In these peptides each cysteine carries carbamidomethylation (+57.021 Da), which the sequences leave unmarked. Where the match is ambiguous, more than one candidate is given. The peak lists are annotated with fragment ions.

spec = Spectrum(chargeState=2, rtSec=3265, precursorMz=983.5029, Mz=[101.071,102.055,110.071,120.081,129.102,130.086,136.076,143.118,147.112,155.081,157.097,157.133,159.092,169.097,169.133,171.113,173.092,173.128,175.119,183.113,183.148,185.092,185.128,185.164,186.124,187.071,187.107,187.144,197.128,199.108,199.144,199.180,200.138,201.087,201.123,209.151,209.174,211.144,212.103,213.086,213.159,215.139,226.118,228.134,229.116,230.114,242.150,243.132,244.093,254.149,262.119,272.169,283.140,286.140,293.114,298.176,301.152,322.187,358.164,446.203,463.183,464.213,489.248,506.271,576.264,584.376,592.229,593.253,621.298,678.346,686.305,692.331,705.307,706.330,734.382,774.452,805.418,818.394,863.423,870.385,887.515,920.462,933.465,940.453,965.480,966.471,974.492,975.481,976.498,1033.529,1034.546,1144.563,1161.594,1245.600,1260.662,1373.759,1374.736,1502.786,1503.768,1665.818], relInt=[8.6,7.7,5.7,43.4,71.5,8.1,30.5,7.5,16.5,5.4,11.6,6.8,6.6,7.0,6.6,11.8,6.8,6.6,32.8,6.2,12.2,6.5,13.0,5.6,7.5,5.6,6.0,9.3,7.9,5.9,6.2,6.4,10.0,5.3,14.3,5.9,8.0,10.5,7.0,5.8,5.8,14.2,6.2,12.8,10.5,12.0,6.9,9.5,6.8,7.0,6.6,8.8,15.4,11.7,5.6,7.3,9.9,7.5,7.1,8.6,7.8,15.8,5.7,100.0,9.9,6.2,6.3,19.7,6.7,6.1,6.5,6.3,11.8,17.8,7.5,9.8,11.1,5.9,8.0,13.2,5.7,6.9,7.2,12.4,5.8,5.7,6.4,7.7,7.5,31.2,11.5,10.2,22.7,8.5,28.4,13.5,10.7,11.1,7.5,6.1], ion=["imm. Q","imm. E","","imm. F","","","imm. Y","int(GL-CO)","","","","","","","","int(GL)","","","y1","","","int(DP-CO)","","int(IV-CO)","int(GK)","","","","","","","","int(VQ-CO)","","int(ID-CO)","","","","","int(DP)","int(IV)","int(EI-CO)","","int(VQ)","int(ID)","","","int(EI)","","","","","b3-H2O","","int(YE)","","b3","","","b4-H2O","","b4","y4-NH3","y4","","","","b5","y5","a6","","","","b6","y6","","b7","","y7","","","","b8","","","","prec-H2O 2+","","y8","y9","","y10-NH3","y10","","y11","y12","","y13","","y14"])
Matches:
1) N[Deamidated]GKYEIVQGLEIDPFSR	0.98
Molecular formula: C88H136N22O29
Precursor mass error: +3.5 ppm
Matched intensity: 54%
Cleavages seen: 12 of 16
Precursor neutral mass: 1964.991 Da
Order not shown by the fragments: N1-K3, P14-S16

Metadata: Protease: trypsin. Measurements were performed with Q Exactive HF as the instrument.